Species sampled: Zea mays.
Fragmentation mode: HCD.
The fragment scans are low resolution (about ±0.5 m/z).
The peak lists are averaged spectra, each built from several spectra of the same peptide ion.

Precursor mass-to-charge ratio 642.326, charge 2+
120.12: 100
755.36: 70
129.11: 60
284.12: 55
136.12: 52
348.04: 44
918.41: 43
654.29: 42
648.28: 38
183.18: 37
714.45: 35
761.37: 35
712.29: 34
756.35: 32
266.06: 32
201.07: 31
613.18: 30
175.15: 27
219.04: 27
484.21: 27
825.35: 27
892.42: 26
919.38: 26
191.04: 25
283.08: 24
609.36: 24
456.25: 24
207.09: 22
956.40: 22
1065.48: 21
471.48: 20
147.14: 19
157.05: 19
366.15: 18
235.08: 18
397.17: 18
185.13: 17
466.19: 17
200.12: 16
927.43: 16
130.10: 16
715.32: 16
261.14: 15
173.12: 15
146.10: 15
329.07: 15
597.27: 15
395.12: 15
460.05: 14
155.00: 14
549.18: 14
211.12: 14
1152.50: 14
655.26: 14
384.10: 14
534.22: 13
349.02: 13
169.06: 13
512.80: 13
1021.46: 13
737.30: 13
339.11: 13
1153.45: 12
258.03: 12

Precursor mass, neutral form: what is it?
1282.637 Da, from (m/z − 1.00728) × 2.

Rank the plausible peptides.
#1 MSFYTGISIHK [0.99]

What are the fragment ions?
| m/z | ion |
|---|---|
| 147.14 | y1 |
| 284.12 | y2 |
| 397.17 | y3 |
| 484.21 | y4 |
| 597.27 | y5 |
| 654.29 | y6 |
| 755.36 | y7 |
| 918.41 | y8 |
| 1065.48 | y9 |
| 1152.50 | y10 |
| 219.04 | b2 |
| 366.15 | b3 |
| 129.11 | y1-H2O |
| 266.06 | y2-H2O |
| 466.19 | y4-H2O |
| 201.07 | b2-H2O |
| 348.04 | b3-H2O |
| 191.04 | a2 |
| 120.12 | imm(F) |
| 136.12 | imm(Y) |
| 655.26 | y6 isotope |
| 756.35 | y7 isotope |
| 919.38 | y8 isotope |
| 1153.45 | y10 isotope |

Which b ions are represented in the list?
b2 and b3.